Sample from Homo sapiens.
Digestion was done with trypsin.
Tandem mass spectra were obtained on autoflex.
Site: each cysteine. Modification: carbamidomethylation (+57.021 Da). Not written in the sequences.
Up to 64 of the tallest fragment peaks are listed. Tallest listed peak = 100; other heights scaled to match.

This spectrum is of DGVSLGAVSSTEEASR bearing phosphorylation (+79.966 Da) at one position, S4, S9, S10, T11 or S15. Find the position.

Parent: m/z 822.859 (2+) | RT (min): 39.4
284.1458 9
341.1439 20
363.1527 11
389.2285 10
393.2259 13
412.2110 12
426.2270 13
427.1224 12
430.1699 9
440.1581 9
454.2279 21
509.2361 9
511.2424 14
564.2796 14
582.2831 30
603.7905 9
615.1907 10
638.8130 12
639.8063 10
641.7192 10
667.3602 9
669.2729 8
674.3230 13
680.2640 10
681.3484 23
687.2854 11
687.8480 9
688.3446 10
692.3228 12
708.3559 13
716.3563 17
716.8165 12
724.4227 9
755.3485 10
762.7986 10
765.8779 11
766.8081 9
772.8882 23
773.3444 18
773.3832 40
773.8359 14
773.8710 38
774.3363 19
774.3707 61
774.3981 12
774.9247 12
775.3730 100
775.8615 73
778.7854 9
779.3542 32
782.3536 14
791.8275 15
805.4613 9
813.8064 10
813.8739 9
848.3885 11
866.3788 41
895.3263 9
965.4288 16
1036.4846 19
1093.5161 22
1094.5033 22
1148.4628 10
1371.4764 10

The modification is assigned to S4: DGVS[+79.9663]LGAVSSTEEASR. The ions b7 at 680.2640, y10 at 1036.4846 and y11 at 1093.5161 fit S4 and not S9. On the basis of y7 at 779.3542, b9 at 866.3788 and y11 at 1093.5161, the site that fits is S4, not S10. S4 fits y7 at 779.3542, b9 at 866.3788 and y11 at 1093.5161; the alternative, T11, fails to.

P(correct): 99%
Peak assignments:
ion	m/z
y6	692.3228
y7	779.3542
y10	1036.4846
y11	1093.5161
y12(2+)	603.7905
b7	680.2640
b9	866.3788
y6-H2O	674.3230
y8-H2O	848.3885
y14-H3PO4(2+)	687.8480
y15-H3PO4(2+)	716.3563
b4-H3PO4	341.1439
b5-H3PO4	454.2279
b6-H3PO4	511.2424
b7-H3PO4	582.2831
b8-H3PO4	681.3484
p-H3PO4(2+)	773.8710
y14-H3PO4(2+) iso1	688.3446
p-H3PO4(2+) iso1	774.3707